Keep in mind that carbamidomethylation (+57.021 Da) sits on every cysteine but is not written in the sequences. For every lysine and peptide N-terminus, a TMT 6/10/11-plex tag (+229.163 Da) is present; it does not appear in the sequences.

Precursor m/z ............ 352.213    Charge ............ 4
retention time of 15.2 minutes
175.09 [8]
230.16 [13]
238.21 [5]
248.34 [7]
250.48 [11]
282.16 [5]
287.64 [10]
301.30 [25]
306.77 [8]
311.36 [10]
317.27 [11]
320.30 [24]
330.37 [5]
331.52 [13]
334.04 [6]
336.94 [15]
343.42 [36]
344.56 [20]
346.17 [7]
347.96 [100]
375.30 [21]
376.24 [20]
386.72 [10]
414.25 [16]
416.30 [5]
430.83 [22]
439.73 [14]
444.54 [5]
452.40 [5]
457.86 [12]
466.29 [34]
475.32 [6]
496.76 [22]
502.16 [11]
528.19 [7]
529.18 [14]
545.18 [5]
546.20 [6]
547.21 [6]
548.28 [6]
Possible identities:
1) ALNEHHVK	99%
Chemical formula: C57[13C]8H106N16[15N]2O16 | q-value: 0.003 | Protein's organism: Mus musculus | Measured neutral mass: 1404.823 Da
Fragment ions: b1 (301.30); b6 3+ (311.36); b4-H2O 2+ (320.30); prec-H2O 4+ (347.96); y4 2+ (375.30); b2 (414.25); y5 2+ (439.73); b6 2+ (466.29); y2 (475.32); y6 2+ (496.76); b3 (528.19)

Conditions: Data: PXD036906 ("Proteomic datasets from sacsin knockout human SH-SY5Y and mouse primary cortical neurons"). The sample under study is from Mus musculus. Lysates acetone precipitated, reduced, alkylated, trypsin digested, TMT labelled and mixed, high pH reversed-phase fractionated into 24 concatenated fractions; nanoLC C18 on Orbitrap Fusion Lumos in SPS-MS3 mode. Digest: trypsin. The fragments were produced by CID. Fragment tolerance: 0.5 m/z.